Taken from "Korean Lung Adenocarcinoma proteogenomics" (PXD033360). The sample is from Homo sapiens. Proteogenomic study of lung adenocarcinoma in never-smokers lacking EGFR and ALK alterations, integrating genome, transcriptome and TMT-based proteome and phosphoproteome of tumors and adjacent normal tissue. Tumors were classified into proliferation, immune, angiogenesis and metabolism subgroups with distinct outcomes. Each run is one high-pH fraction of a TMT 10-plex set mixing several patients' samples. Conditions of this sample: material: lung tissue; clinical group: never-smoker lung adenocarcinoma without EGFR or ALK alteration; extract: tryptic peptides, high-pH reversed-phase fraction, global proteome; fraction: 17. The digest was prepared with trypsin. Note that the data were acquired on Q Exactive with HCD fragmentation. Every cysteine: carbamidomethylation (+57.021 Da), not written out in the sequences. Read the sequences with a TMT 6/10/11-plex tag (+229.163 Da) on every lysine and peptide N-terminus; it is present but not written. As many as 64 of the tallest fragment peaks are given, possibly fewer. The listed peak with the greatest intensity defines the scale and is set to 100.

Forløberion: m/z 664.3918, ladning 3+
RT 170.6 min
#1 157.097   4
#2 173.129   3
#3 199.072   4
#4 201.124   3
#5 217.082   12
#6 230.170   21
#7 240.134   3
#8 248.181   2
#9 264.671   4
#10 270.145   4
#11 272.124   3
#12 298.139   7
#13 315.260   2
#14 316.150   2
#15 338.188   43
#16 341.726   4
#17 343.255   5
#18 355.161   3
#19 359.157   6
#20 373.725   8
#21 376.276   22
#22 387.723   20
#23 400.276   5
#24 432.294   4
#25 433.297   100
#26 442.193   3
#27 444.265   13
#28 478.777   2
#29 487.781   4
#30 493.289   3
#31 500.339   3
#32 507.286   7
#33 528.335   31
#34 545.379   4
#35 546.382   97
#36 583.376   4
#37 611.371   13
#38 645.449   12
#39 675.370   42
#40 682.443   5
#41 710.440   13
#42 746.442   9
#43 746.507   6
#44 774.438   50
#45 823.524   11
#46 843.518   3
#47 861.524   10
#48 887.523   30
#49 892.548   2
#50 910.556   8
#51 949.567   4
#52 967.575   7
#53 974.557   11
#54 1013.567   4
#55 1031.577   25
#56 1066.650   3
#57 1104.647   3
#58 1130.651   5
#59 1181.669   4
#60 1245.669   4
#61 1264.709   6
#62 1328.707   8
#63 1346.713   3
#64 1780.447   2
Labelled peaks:
376.28: y1 +K
433.30: y2 +G
546.38: y3 +L
645.45: y4 +V
861.52: y6 +DT
1104.65: y9 +SGV
343.26: b1 +L
400.28: b2 +G
528.34: b3 +Q
675.37: b4 +M(+15.99)
774.44: b5 +V
887.52: b6 +L
974.56: b7 +S
1031.58: b8 +G
1130.65: b9 +V
1245.67: b10 +D
1346.71: b11 +T
843.52: y6-H2O
611.37: b4-CH4SO
710.44: b5-CH4SO
823.52: b6-CH4SO
910.56: b7-CH4SO
967.58: b8-CH4SO
1013.57: b8-H2O
1066.65: b9-CH4SO
1181.67: b10-CH4SO
1328.71: b11-H2O
315.26: a1
500.34: a3
746.44: a5
157.10: internal GV
173.13: internal LS-CO
199.07: internal DT-H2O
201.12: internal LS
217.08: internal DT
272.12: internal GVD
298.14: internal VDT-H2O
316.15: internal VDT
359.16: internal SGVD
230.17: intact tag
Interpretation: LGQM(+15.99)VLSGVDTVLGK, probability 99%
Chemical formula: C82[13C]8H157N19[15N]2O26S
Error: -0.1 ppm
Matched intensity: 79%
Protein: Perilipin-3 (PLIN3, O60664)
Protein positions: 181-195
Measured neutral mass: 1990.154 Da